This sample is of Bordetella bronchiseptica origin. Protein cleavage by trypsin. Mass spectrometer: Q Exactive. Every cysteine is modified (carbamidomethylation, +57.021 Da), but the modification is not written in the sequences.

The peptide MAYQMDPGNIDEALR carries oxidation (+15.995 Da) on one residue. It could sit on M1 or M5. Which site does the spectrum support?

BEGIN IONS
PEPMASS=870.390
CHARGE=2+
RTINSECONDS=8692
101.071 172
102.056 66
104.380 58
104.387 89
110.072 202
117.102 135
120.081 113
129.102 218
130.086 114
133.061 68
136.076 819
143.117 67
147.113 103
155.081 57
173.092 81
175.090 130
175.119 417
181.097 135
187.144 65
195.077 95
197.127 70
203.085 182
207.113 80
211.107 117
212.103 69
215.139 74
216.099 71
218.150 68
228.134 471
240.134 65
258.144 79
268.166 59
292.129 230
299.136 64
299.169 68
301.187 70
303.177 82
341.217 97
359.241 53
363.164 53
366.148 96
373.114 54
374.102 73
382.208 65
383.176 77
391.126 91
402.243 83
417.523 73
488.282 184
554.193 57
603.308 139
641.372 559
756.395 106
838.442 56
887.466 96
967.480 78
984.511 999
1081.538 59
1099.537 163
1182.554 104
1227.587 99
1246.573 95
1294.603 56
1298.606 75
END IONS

The modification is located at M5, i.e. MAYQM[+15.9949]DPGNIDEALR. Modification at M5 explains b2 at 203.085, b3 at 366.148 and y11 at 1246.573; modification at M1 does not.

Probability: 99%
Fragment matches: 101.07 = Imm-Q; 102.06 = Imm-E; 136.08 = Imm-Y; 175.09 = a2; 175.12 = y1; 203.09 = b2; 359.24 = y3; 363.16 = int. AYQ; 366.15 = b3; 382.21 = int. PGNI; 391.13 = int. QM[+15.9949]D; 488.28 = y4; 554.19 = int. YQM[+15.9949]D; 603.31 = y5; 887.47 = y8; 967.48 = y9-NH3; 984.51 = y9; 1099.54 = y10; 1246.57 = y11